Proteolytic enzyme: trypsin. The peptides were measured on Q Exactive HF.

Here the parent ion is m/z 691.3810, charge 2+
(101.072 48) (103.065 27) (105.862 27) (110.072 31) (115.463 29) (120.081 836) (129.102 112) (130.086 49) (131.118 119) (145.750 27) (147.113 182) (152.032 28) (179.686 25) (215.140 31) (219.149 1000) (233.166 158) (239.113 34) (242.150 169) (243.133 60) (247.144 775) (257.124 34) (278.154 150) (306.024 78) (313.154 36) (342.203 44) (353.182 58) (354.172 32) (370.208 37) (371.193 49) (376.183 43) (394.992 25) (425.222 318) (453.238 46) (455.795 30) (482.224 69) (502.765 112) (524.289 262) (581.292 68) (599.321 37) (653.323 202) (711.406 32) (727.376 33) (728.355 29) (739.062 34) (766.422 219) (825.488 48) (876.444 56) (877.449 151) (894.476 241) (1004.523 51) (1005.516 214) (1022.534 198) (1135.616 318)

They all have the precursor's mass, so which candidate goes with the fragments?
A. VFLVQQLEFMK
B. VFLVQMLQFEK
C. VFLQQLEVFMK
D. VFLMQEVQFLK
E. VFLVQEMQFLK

C, peptide VFLQQLEVFMK.

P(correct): 99%
Assignments: y1 (147.113); y2 (278.154); y3 (425.222); y4 (524.289); y6 (766.422); y7 (894.476); y8 (1022.534); y9 (1135.616); b2 (247.144); y1-H2O (129.102); y1-NH3 (130.086); y7-NH3 (877.449); y8-H2O (1004.523); y8-NH3 (1005.516); y8-H2O(2+) (502.765); b5-NH3 (599.321); a2 (219.149); int(LE-CO) (215.140); int(LQ) (242.150); int(LE) (243.133); int(QQ) (257.124); int(LEV) (342.203); int(QLE-H2O) (353.182); int(LQQ) (370.208); int(QLE) (371.193); immonium Q (101.072); immonium F (120.081)